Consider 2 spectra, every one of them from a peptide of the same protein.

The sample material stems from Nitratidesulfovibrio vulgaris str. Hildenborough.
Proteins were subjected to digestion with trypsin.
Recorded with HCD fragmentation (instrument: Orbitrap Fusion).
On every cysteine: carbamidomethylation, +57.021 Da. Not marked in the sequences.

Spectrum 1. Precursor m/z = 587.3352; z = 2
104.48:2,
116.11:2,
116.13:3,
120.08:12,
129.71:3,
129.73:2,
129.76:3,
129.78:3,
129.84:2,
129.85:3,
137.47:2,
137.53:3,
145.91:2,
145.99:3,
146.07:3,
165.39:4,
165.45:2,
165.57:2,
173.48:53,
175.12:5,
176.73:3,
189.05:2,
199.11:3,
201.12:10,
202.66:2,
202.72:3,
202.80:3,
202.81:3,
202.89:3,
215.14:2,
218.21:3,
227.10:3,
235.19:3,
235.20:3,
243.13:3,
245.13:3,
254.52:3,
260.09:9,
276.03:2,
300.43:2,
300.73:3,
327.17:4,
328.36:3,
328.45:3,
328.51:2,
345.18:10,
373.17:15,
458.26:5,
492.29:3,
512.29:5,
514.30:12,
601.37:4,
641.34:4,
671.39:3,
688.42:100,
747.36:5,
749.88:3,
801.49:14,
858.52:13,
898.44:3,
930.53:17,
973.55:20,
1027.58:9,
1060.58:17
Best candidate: ISDGLPVGLFR (very strong, 99%)
Matched peaks: 175.12 -> y1 | 492.29 -> y4 | 688.42 -> y6 | 858.52 -> y8 | 973.55 -> y9 | 1060.58 -> y10 | 201.12 -> b2 | 373.17 -> b4 | 671.39 -> y6-NH3 | 345.18 -> a4 | 260.09 -> internal SDG | 120.08 -> F immonium
Probably mixed in: FPELSAELLR (2+), giving 245.13 -> b2 | 601.37 -> y5 | 801.49 -> y7 | 930.53 -> y8 | 1027.58 -> y9

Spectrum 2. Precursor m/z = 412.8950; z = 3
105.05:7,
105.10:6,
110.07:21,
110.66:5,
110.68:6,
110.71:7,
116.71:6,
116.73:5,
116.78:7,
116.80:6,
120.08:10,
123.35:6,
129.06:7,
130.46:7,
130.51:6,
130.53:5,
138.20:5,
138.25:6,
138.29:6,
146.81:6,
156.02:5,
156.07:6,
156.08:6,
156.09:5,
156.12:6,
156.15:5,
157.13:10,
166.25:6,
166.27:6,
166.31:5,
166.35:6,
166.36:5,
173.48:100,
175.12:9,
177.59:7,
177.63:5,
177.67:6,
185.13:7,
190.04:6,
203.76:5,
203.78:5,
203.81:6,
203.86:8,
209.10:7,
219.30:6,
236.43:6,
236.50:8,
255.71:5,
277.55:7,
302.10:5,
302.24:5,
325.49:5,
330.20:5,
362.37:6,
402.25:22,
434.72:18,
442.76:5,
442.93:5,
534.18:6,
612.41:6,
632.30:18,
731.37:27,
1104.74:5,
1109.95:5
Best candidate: LAIAHVDDAGVR (very strong, 99%)
Matched peaks: 175.12 -> y1 | 402.25 -> y4 | 632.30 -> y6 | 731.37 -> y7 | 434.72 -> y8++ | 185.13 -> b2 | 157.13 -> a2 | 110.07 -> H immonium

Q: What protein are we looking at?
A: AMP-binding protein (DVU_2250, Q729U8).

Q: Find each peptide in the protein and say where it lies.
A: LAIAHVDDAGVR (42-53), ISDGLPVGLFR (395-405).

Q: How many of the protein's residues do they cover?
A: The peptides include 23 of the 551 residues of the protein (4%).